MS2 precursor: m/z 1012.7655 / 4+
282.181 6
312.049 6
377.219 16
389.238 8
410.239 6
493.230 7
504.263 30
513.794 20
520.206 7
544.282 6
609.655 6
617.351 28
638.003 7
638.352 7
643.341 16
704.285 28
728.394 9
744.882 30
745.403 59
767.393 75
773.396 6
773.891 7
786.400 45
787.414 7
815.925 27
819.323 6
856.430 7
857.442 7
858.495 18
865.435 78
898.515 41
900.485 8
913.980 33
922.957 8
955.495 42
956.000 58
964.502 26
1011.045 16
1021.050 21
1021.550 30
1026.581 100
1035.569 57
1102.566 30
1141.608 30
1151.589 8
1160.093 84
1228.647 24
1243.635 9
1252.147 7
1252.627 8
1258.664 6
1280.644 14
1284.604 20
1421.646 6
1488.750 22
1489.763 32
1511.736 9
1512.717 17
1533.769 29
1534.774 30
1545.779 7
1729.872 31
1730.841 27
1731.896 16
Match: VPFREVAVHPSANEPPVTIYDPSGPYSDPAIQIDIEK
Confidence: 0.99
PTMs: none; Elemental formula: C184H279N45O58; Monoisotopic mass: 4047.0266 Da; Error: +1.6 ppm; Intensity explained: 83%; Backbone bonds with an ion: 19 of 36; From protein: Phosphomethylpyrimidine synthase (thiC, B8GX84); Protein positions: 37-73; Order not fixed by the main ion series: V1-V8, P10-E14, P16-V17, P22-S23, P25-Y26, P29-A30, I35-K37
Peak assignments: y9 = 1026.581, b21 2+ = 1160.093, y16 2+ = 865.435, b14 2+ = 767.393, y6 = 745.403, b18-NH3 2+ = 956.000, b9 = 1035.569, b18-H2O 2+ = 955.495, b8 = 898.515, b17 2+ = 913.980, y13 iso1 = 1489.763, y16 = 1729.872, b20 2+ = 1102.566, b19 2+ iso1 = 1021.550, y4 = 504.263, b14 iso1 = 1534.774, y10 = 1141.608, y13 2+ = 744.882, b14 = 1533.769, y5 = 617.351, b15 2+ = 815.925, b18 2+ = 964.502, y11 = 1228.647, y13 = 1488.750, b19 2+ = 1021.050, y9 2+ = 513.794, y7 = 858.495, b18 3+ = 643.341, b24 2+ = 1280.644, b28 2+ = 1511.736, b23-NH3 2+ = 1243.635, y6-NH3 = 728.394, y3 = 389.238, y17 2+ = 922.957, b21-NH3 2+ = 1151.589, y14 2+ iso1 = 773.891, y16-H2O 2+ = 856.430, PAIQID internal = 638.352, y14 = 1545.779, b23 2+ = 1252.147, TIYD internal = 493.230, y14 2+ = 773.396, b15 3+ = 544.282, PAI internal = 282.181, PAIQ internal = 410.239, b17 3+ = 609.655

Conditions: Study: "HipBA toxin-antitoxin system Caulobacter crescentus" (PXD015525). Sampled organism(s): Caulobacter vibrioides NA1000. The protein sample was treated with trypsin for digestion. Peptides were fragmented with HCD and the spectra were recorded on Q Exactive.